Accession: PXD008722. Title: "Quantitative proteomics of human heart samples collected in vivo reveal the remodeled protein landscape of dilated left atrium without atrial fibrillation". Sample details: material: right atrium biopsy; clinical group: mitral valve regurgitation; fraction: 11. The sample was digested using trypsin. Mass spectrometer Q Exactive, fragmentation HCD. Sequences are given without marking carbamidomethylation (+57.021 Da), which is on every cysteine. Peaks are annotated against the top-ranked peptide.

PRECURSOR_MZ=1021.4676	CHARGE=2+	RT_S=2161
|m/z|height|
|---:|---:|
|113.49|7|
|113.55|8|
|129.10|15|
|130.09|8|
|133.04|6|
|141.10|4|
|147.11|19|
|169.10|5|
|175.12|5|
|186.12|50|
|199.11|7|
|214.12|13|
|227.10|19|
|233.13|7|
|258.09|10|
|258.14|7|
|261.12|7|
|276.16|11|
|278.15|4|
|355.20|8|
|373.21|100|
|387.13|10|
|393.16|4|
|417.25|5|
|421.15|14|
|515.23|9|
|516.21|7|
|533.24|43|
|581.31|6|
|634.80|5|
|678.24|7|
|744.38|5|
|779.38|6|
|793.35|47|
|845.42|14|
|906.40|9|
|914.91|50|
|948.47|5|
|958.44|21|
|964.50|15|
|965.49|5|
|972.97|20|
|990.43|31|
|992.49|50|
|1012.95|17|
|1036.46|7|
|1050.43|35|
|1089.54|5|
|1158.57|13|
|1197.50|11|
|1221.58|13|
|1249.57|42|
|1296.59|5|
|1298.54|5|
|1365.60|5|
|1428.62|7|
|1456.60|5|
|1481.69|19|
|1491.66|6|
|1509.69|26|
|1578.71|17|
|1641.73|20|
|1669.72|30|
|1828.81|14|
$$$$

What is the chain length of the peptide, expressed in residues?
It has 16 residues.

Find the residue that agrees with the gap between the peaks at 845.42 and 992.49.
Here the gap is 147.07, a match for phenylalanine (F) with its residue mass of 147.07.

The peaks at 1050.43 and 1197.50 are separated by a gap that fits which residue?
A gap of 147.07 fits phenylalanine (F), residue mass 147.07.

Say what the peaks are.
- y_1, 147.11
- y_2, 276.16
- y_3, 373.21
- y_4, 533.24
- y_6, 793.35
- y_8, 1050.43
- y_9, 1197.50
- y_10, 1298.54
- y_14, 1828.81
- y_14²⁺, 914.91
- b_2, 214.12
- b_5, 581.31
- b_6, 744.38
- b_7, 845.42
- b_8, 992.49
- b_9, 1089.54
- b_10, 1249.57
- b_12, 1509.69
- b_13, 1669.72
- y_1-H2O, 129.10
- y_1-NH3, 130.09
- y_2-H2O, 258.14
- y_3-H2O, 355.20
- y_4-H2O, 515.23
- y_4-NH3, 516.21
- y_14-NH3²⁺, 906.40
- a_2, 186.12
- a_8, 964.50
- a_10, 1221.58
- a_12, 1481.69
- a_13, 1641.73
- precursor-NH3²⁺, 1012.95
- int PE-CO, 199.11
- int PE, 227.10
- int PY-CO, 233.13
- int PC, 258.09
- int PY, 261.12
- int CPE, 387.13
- int CPY, 421.15
- int PCPYC, 678.24
- int PNRYTF, 779.38
- imm. C(cam), 133.04

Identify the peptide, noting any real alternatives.
NVPNRYTFPCPYCPEK (confidence 99%)

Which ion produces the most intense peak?
At m/z 373.21: y_3, corresponding to the last 3 residues (PEK), charge 1+.

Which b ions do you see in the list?
b2, b5, b6, b7, b8, b9, b10, b12 and b13.